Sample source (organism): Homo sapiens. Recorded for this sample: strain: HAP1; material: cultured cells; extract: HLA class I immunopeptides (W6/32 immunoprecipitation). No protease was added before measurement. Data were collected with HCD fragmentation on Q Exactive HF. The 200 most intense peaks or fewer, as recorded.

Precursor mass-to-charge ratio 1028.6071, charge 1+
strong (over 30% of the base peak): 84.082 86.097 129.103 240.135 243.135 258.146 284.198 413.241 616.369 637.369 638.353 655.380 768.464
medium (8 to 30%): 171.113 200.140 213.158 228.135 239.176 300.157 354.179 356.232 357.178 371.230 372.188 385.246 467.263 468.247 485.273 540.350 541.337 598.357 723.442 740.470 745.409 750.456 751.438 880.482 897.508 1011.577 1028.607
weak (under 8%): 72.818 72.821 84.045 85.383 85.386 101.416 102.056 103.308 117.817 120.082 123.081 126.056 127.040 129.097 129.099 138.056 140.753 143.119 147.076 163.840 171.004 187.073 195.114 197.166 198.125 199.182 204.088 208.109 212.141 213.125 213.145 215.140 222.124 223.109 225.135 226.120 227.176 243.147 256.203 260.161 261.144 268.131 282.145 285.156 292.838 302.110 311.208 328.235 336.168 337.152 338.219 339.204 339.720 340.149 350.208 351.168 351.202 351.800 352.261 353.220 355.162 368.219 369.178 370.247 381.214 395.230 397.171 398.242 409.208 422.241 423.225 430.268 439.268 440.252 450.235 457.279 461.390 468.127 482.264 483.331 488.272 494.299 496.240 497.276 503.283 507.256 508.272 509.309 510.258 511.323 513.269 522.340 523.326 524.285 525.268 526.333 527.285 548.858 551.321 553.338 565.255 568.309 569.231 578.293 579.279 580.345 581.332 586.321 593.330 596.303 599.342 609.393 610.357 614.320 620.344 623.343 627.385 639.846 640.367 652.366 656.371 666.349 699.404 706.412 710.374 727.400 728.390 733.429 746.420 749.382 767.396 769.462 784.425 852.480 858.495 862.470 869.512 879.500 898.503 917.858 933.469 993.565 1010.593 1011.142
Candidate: GLIEKNIEL
Est. probability: 0.99
Modified residues: none
Theoretical neutral mass: 1027.5914 Da
Intensity explained: 69%
Backbone bonds with an ion: 7 of 8
Taxon: Homo sapiens
Order not shown by the fragments: G1-L2
Peak identities: 261.144 (y_2) | 488.272 (y_4) | 616.369 (y_5) | 745.409 (y_6) | 858.495 (y_7) | 171.113 (b_2) | 284.198 (b_3) | 413.241 (b_4) | 541.337 (b_5) | 655.380 (b_6) | 768.464 (b_7) | 897.508 (b_8) | 243.135 (y_2-H2O) | 598.357 (y_5-H2O) | 599.342 (y_5-NH3) | 727.400 (y_6-H2O) | 728.390 (y_6-NH3) | 395.230 (b_4-H2O) | 523.326 (b_5-H2O) | 637.369 (b_6-H2O) | 638.353 (b_6-NH3) | 750.456 (b_7-H2O) | 751.438 (b_7-NH3) | 879.500 (b_8-H2O) | 880.482 (b_8-NH3) | 143.119 (a_2) | 256.203 (a_3) | 385.246 (a_4) | 627.385 (a_6) | 740.470 (a_7) | 869.512 (a_8) | 1010.593 (precursor-H2O) | 1011.577 (precursor-NH3) | 1028.607 (precursor) | 199.182 (int LI-CO) | 200.140 (int NI-CO) | 227.176 (int LI) | 228.135 (int NI) | 240.135 (int EK-H2O) | 243.147 (int KN) | 258.146 (int EK) | 353.220 (int IEK-H2O) | 354.179 (int EKN-H2O) | 356.232 (int KNI) | 357.178 (int NIE) | 371.230 (int IEK) | 372.188 (int EKN) | 485.273 (int IEKN) | 84.045 (immonium E-H2O) | 84.082 (immonium K-NH3) | 86.097 (immonium L/I) | 102.056 (immonium E) | 769.462 (b_7 13C)